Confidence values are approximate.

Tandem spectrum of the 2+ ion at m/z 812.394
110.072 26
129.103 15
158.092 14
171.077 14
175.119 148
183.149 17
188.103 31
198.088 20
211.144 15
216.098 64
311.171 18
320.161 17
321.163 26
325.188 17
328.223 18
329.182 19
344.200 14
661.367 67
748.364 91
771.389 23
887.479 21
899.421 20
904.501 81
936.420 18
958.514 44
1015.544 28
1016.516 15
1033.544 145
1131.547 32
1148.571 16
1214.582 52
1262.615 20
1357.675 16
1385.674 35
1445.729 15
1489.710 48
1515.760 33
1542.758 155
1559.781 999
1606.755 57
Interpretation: NTLM[Oxidation]DESRPLFER
Reliability: secure, 99%
PTMs: oxidation on M4 | Bond coverage: 7 of 12 | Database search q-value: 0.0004 | Measured neutral mass: 1622.773 Da | Stretches of unproven order: N1-T2, S7-R8, P9-E12
Ion assignments: y1 +R at 175.119; y5 at 661.367; y7 +SR at 904.501; y8 +E at 1033.544; y9 +D at 1148.571; b2 +NT at 216.098; b3 +L at 329.182; y1-NH3 at 158.092; y7-NH3 at 887.479; y8-NH3 at 1016.516; y9-NH3 at 1131.547; b2-H2O at 198.088; b3-H2O at 311.171; b8-CH4SO at 899.421; b12-CH4SO at 1385.674; a2 at 188.103

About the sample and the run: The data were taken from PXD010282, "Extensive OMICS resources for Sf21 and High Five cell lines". The study's record names Spodoptera frugiperda and Trichoplusia ni. The sample: strain: Sf21; material: cells; extract: tryptic peptides, high pH reversed-phase prefractionated; method: MaxQuant Andromeda peak list, HCD FTMS. The digestion used trypsin. Fragment m/z values are singly charged equivalents where a charge could be assigned, and as recorded otherwise.